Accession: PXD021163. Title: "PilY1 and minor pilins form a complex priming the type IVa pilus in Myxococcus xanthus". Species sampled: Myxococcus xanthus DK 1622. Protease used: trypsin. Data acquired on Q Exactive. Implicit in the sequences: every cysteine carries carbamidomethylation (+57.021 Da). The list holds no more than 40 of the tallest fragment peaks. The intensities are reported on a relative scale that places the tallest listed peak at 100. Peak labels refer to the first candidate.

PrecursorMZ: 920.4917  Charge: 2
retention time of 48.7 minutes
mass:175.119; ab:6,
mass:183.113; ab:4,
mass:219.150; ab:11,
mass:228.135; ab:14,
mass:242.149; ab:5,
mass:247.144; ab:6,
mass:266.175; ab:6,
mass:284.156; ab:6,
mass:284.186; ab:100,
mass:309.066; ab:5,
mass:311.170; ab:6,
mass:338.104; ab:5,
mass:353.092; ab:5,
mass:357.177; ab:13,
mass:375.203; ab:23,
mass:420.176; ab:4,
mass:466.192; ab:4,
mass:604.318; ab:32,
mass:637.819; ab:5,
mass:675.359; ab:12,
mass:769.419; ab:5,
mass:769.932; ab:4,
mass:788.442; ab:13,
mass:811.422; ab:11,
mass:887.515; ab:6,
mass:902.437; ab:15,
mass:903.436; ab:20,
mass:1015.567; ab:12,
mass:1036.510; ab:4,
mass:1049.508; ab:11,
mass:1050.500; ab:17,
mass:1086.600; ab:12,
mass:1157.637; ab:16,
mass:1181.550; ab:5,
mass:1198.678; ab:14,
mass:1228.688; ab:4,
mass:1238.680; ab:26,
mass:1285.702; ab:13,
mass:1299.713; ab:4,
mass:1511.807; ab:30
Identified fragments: 175.119 is y1, 604.318 is y5, 675.359 is y6, 788.442 is y7, 887.515 is y8, 1015.567 is y9, 1086.600 is y10, 1157.637 is y11, 1228.688 is y12, 1299.713 is y13, 1511.807 is y15, 811.422 is y16-H2O^2+, 183.113 is b2-H2O, 311.170 is b3-H2O
Proposed sequence: VTQPDAAAAQVLAPFQGR
Confidence in the match: firm, 99%
Theoretical neutral mass: 1838.9639 Da
Error: +2.7 ppm
Matched intensity: 33%
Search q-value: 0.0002
Protein match: 5'-nucleotidase (MXAN_2236, Q1DA66)
Neutral mass: 1838.969 Da
Residues the ladder does not order: V1-Q3, P4-D5, P14-G17